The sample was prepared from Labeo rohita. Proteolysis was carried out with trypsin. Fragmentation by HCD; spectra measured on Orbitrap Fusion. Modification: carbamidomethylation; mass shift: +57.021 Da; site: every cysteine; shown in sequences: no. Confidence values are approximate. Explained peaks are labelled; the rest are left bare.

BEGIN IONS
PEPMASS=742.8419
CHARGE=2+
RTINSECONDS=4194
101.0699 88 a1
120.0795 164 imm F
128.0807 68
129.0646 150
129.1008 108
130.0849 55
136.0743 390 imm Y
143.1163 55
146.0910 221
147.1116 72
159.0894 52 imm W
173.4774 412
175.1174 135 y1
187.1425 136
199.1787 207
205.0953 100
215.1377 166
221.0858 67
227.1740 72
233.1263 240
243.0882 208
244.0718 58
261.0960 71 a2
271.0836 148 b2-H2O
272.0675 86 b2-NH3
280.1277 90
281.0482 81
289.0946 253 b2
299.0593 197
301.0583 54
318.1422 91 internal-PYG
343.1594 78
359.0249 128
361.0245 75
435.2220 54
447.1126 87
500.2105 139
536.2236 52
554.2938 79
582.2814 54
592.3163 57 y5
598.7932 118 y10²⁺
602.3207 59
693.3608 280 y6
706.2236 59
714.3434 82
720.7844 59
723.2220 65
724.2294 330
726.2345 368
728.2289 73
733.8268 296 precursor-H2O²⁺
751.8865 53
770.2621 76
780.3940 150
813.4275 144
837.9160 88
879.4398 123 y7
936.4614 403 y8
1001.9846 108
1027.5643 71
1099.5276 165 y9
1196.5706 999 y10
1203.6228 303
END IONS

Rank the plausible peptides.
{"QCPYGWTNFGVR": "99%"}

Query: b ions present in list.
b2.

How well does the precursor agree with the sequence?
Theoretical m/z = 742.8406, thus error = +1.7 ppm.

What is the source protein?
C-type mannose receptor 2 (H4Q32_007697, A0ABQ8MGW1), residues 181 to 192; number of other genes with the same peptide: 1.